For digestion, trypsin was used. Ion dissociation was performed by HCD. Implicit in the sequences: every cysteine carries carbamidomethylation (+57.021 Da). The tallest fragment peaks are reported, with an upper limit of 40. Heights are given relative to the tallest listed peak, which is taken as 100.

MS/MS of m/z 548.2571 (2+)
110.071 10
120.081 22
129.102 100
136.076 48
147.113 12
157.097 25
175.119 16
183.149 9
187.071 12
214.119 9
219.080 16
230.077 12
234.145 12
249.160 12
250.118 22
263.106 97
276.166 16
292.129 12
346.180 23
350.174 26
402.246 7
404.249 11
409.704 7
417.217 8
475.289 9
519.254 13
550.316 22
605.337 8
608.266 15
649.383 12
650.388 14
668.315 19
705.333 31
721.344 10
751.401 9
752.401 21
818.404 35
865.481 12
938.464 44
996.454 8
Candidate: NYPLAMACR (confidence 85%)
Modifications: only the fixed ones; Calculated monoisotopic mass: 1094.5001 Da; Mass error: -0.4 ppm; Cleavages seen: 4 of 8; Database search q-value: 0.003; Specificity: one end was not made by the enzyme; Residues the ladder does not order: N1-Y2, A5-C8
Fragment assignments: {"imm. Y": 136.08, "y1": 175.12, "a2": 250.12, "y7++": 409.70, "y5": 608.27, "y6": 721.34, "y7": 818.40}